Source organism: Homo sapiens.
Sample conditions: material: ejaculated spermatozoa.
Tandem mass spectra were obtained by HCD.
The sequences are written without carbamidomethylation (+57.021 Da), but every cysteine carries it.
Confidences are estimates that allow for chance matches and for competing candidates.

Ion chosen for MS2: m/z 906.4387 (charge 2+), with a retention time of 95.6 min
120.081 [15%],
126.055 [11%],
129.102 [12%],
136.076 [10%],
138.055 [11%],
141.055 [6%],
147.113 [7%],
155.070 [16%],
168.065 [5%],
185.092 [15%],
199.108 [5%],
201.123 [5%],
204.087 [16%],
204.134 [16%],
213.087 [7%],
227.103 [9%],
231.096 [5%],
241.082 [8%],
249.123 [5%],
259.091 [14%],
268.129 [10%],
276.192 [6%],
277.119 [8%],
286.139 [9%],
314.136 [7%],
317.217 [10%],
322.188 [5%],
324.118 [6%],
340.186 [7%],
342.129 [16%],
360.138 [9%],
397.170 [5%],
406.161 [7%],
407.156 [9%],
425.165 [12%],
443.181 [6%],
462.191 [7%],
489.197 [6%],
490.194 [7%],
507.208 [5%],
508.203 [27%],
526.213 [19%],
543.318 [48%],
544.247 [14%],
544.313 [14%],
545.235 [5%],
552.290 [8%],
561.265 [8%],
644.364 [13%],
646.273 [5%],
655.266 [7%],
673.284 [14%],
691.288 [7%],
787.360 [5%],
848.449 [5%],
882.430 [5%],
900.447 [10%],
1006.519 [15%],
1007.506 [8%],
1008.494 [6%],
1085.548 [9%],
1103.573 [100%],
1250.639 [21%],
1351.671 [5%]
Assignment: EETTTFPTGGFTPEIGK (near certain)
Monoisotopic mass: 1810.8625 Da
Mass error: +0.2 ppm
Organism: Homo sapiens
Residues the ladder does not order: T8-G9, G10-F11, P13-E14
Fragment assignments: 147.113 [y1], 204.134 [y2], 317.217 [y3], 543.318 [y5], 644.364 [y6], 848.449 [y8], 1006.519 [y10], 1103.573 [y11], 552.290 [y11^2], 1250.639 [y12], 1351.671 [y13], 259.091 [b2], 360.138 [b3], 129.102 [y1-18], 1085.548 [y11-18], 241.082 [b2-18], 342.129 [b3-18], 443.181 [b4-18], 691.288 [b6-18], 231.096 [a2], 199.108 [internal-PT], 227.103 [internal-PE], 249.123 [internal-TF], 340.186 [internal-PEI], 561.265 [internal-PTGGFT], 120.081 [Imm-F]